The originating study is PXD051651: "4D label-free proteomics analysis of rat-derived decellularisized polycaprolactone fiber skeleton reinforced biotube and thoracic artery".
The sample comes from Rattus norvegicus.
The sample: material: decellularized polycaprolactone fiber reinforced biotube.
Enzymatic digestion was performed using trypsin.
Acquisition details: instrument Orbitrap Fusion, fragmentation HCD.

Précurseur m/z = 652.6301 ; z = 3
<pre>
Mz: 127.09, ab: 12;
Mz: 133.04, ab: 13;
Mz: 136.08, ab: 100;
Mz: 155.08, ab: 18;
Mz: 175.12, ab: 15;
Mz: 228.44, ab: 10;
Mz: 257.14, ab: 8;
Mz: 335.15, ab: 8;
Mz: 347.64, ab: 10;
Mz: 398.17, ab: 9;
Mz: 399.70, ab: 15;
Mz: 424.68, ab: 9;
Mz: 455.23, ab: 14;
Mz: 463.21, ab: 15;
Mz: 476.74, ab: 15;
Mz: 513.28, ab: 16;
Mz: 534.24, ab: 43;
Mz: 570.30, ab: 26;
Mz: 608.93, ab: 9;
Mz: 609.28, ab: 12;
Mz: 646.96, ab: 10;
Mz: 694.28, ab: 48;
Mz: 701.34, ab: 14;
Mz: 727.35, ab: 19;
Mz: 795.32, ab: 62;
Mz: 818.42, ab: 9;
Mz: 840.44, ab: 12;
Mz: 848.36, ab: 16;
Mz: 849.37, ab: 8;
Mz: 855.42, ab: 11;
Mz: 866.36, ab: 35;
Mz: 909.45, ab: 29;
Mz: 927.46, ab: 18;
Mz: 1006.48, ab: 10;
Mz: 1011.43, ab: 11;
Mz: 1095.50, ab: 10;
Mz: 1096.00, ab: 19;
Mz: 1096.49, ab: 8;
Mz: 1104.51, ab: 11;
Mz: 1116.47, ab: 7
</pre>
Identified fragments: y1 +R = 175.12; y2 +C[Carbamidomethyl] = 335.15; y3 +Q = 463.21; y4 +A = 534.24; y5 +C[Carbamidomethyl] = 694.28; y5(2+) = 347.64; y6 +T = 795.32; y6(2+) = 398.17; y7 +A = 866.36; y9 +SY = 1116.47; b6 = 727.35; b7 +L = 840.44; b8 +S = 927.46; y7-H2O = 848.36; y7-H2O(2+) = 424.68; y8-H2O = 1011.43; b8-H2O = 909.45; parent-NH3(3+) = 646.96; Imm-C(cam) = 133.04; Imm-Y = 136.08
Candidate: LPVQEC[Carbamidomethyl]LSYATC[Carbamidomethyl]AQC[Carbamidomethyl]R (almost certain)
Molecular formula: C80H130N24O27S3
Theoretical neutral mass: 1954.8699 Da
Precursor error: -0.7 ppm
Cleavages seen: 10 of 15
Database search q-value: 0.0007
From protein: Plexin-B2 (Plxnb2, A6K7K6)
Location: 466-481
Taxon: Rattus norvegicus
Observed mass: 1954.868 Da